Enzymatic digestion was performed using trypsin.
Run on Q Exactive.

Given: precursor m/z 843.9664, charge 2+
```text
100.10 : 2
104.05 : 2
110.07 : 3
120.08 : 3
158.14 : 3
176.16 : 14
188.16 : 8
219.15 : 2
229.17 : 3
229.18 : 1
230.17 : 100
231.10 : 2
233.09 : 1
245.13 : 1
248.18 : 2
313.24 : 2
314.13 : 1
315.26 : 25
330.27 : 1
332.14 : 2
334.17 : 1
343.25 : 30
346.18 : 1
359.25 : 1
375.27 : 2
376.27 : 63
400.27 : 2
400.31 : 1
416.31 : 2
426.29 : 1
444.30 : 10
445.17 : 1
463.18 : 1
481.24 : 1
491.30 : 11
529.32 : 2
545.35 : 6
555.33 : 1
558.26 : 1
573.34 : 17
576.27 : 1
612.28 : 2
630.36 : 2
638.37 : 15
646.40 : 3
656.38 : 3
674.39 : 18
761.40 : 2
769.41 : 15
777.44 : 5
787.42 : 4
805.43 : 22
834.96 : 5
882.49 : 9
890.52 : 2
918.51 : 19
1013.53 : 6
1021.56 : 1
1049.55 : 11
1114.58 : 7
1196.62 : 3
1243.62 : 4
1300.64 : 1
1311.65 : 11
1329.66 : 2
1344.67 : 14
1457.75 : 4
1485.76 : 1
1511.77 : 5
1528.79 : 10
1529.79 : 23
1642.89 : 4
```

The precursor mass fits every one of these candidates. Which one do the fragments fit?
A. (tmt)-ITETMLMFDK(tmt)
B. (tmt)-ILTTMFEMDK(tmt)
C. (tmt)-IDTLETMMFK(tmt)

A, that is, (tmt)-ITETMLMFDK(tmt). Totals of matched b and y ions: 18 for A, 6 for B and 4 for C.

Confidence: 99%
Fragment annotation:
mz,ion
376.27,y1
491.30,y2
638.37,y3
769.41,y4
882.49,y5
1013.53,y6
1114.58,y7
1243.62,y8
1344.67,y9
343.25,b1
444.30,b2
573.34,b3
674.39,b4
805.43,b5
918.51,b6
1049.55,b7
1196.62,b8
1311.65,b9
359.25,y1-NH3
426.29,b2-H2O
555.33,b3-H2O
656.38,b4-H2O
787.42,b5-H2O
315.26,a1
416.31,a2
545.35,a3
646.40,a4
777.44,a5
890.52,a6
1021.56,a7
834.96,parent-H2O(2+)
231.10,internal TE
233.09,internal TM
245.13,internal ML
314.13,internal TET-H2O
332.14,internal TET
346.18,internal TML
463.18,internal TETM
104.05,immonium M
120.08,immonium F
230.17,whole tag